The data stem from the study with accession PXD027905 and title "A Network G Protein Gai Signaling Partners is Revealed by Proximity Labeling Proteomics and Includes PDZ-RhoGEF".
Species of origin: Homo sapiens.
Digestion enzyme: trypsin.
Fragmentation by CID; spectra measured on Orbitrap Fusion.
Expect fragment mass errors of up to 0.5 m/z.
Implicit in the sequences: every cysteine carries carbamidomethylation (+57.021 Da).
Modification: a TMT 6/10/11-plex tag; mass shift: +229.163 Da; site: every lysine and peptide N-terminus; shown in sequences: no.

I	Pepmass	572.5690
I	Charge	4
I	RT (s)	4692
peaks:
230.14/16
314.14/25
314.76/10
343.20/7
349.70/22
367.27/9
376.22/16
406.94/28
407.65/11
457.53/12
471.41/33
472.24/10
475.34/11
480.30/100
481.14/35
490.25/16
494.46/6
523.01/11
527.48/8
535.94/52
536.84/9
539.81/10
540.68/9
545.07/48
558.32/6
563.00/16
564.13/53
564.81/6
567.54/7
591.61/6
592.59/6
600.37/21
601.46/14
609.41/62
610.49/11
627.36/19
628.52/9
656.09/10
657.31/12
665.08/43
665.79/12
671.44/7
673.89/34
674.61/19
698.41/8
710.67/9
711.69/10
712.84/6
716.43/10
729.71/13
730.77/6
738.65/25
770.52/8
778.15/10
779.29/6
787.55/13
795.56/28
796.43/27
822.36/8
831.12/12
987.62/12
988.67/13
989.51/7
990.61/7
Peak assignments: 376.22 [y1]; 367.27 [y2 2+]; 480.30 [y4 2+]; 545.07 [y5 2+]; 609.41 [y6 2+]; 673.89 [y7 2+]; 738.65 [y8 2+]; 795.56 [y9 2+]; 831.12 [y10 2+]; 343.20 [b1]; 490.25 [b2]; 627.36 [b3]; 314.14 [b3 2+]; 698.41 [b4]; 349.70 [b4 2+]; 471.41 [b6 2+]; 535.94 [b7 2+]; 665.08 [b9 2+]; 778.15 [b11 2+]; 716.43 [y2-NH3]; 406.94 [b5 2+ or y6 3+]; 628.52 [b3 iso1]
Proposed sequence: LFHANEEEEPEKK
Confidence: very strong
Chemical formula: C94[13C]12H166N21[15N]3O31; Precursor error: +0.2 ppm; Share of listed intensity explained: 55%; Bond coverage: 11 of 12; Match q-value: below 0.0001; Neutral mass: 2286.247 Da